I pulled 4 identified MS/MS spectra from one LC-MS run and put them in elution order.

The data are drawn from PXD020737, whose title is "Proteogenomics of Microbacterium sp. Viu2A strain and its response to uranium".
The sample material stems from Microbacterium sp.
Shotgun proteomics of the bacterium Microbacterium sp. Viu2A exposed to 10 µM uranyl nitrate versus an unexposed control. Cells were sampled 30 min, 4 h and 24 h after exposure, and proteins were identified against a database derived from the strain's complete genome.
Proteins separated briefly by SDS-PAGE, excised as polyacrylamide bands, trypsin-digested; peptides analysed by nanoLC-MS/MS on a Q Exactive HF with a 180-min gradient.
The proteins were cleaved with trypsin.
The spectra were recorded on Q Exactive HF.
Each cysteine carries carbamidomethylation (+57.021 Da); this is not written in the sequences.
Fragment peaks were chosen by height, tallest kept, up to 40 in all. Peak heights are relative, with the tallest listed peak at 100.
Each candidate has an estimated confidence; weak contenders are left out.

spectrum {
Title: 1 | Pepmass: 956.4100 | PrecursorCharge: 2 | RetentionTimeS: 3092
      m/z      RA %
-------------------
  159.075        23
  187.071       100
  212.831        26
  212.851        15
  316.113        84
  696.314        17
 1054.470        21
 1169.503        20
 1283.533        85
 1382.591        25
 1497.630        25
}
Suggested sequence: GEEVDVNDTEQYDN[Deamidated]GVK
Confidence in the match: strong, 90%
Assignments:
159.075,a2
187.071,b2
316.113,b3
696.314,y6
1054.470,y9
1169.503,y10
1283.533,y11
1382.591,y12
1497.630,y13

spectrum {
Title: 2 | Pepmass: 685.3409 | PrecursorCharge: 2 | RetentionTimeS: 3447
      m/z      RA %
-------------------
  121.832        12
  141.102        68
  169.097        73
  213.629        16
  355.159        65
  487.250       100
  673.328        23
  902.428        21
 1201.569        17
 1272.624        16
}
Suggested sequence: PAADITQWPNEK
Confidence in the match: very strong, 99%
Assignments:
141.102,a2
169.097,b2
355.159,b4
487.250,y4
673.328,y5
902.428,y7
1201.569,y10
1272.624,y11

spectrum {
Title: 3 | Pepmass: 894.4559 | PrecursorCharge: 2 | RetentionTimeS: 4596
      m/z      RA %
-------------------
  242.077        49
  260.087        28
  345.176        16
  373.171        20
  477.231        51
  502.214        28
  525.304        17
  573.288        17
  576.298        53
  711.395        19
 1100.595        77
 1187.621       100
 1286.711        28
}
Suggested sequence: DSGLEVSPSQVIVTN[Deamidated]GGK
Confidence in the match: strong, 85%
Assignments:
242.077,b3-18
260.087,b3
345.176,a4
373.171,b4
477.231,y5
502.214,b5
525.304,int PSQVI
576.298,y6
1100.595,y11
1187.621,y12

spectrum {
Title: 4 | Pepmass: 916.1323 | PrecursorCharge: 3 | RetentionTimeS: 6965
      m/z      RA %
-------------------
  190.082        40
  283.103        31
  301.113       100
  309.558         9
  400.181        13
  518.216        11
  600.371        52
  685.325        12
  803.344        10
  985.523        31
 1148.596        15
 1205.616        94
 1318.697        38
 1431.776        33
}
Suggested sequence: N[Deamidated]GQVDAVTTDEAILIGYAAQDPDKLK
Confidence in the match: strong, 85%
Assignments:
283.103,b3-18
301.113,b3
400.181,b4
600.371,y5
685.325,b7
985.523,y9
1148.596,y10
1205.616,y11
1318.697,y12
1431.776,y13